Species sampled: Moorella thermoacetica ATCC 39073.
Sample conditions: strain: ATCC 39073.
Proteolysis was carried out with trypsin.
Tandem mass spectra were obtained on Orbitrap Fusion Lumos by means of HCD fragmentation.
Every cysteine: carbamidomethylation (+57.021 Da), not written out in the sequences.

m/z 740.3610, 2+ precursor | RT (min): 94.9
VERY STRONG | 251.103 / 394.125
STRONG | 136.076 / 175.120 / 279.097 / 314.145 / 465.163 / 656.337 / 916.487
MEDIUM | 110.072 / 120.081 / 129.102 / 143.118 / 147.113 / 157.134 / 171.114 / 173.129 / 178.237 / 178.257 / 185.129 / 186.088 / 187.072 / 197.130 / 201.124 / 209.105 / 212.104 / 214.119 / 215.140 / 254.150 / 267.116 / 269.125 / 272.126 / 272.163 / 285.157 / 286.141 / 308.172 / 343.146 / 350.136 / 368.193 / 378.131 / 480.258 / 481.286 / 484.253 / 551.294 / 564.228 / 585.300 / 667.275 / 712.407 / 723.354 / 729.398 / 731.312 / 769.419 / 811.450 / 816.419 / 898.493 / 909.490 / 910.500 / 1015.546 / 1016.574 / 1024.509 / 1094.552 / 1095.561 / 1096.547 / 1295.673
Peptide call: DYDAVFIATGLHAS
Chance of being right: 99%
Elemental formula: C67H98N16O22
Mass error: +2.2 ppm
Matched intensity: 55%
Cleavages seen: 9 of 13
Measured neutral mass: 1478.707 Da
Peptide ends: one end was not made by the enzyme
Order not shown by the fragments: D1-Y2, G10-L11, H12-S14
What each peak is: Imm-H at 110.072, Imm-F at 120.081, Imm-Y at 136.076, int AV-28 at 143.118, int IA-28 at 157.134, int AV at 171.114, int IA at 185.129, int DA at 187.072, int HA at 209.105, a2 at 251.103, b2 at 279.097, int DAV at 286.141, int GLH at 308.172, y3 at 314.145, int YDA at 350.136, b3 at 394.125, b4 at 465.163, y5 at 484.253, b5 at 564.228, y6 at 585.300, y7 at 656.337, y8 at 769.419, y9-18 at 898.493, y9 at 916.487, y10 at 1015.546